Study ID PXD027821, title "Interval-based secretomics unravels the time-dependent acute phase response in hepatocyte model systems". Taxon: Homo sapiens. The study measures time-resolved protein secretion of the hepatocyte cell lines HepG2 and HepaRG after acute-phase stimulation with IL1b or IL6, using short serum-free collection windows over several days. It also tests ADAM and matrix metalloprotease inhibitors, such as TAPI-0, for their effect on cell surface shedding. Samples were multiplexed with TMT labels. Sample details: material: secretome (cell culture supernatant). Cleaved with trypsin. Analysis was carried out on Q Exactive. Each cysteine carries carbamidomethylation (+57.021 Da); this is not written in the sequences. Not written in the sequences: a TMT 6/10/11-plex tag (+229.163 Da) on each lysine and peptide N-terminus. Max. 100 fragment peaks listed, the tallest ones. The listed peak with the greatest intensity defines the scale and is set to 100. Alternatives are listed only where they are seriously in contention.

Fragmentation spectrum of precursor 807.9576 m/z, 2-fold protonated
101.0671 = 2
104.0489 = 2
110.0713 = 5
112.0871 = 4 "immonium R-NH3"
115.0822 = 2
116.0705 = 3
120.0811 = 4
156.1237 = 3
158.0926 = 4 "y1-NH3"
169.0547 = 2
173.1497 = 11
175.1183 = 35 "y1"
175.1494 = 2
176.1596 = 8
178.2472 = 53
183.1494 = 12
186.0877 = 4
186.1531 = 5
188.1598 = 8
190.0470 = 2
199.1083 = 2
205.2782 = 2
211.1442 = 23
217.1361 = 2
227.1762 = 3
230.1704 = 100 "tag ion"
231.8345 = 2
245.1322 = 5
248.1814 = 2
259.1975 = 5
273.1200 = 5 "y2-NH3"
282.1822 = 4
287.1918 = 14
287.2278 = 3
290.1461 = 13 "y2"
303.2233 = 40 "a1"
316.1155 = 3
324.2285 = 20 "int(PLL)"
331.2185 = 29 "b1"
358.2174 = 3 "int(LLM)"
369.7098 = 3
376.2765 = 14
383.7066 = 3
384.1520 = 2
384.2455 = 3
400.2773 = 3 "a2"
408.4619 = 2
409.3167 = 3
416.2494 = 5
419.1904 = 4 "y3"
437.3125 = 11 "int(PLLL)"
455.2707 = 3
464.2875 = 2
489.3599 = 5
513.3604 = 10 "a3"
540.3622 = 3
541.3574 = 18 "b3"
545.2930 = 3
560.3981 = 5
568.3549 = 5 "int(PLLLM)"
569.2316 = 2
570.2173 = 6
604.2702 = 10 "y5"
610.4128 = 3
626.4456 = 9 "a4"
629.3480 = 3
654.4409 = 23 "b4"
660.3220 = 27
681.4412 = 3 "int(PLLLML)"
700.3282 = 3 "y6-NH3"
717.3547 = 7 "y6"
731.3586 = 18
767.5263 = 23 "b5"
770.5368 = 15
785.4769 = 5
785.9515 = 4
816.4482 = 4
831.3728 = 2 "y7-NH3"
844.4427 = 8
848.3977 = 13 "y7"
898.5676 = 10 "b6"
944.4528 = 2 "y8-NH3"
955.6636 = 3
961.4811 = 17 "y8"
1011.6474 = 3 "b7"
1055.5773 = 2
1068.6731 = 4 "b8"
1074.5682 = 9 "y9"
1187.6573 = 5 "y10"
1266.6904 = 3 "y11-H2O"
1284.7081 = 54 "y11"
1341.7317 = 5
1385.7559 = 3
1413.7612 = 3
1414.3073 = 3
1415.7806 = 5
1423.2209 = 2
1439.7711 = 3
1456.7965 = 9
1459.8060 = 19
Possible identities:
1) TPLLLMLGQEDR (0.99)
Modified residues: only the fixed ones
Elemental formula: C68[13C]4H124N17[15N]O21S
Mass error: -0.4 ppm
Intensity explained: 55%
Measured neutral mass: 1613.901 Da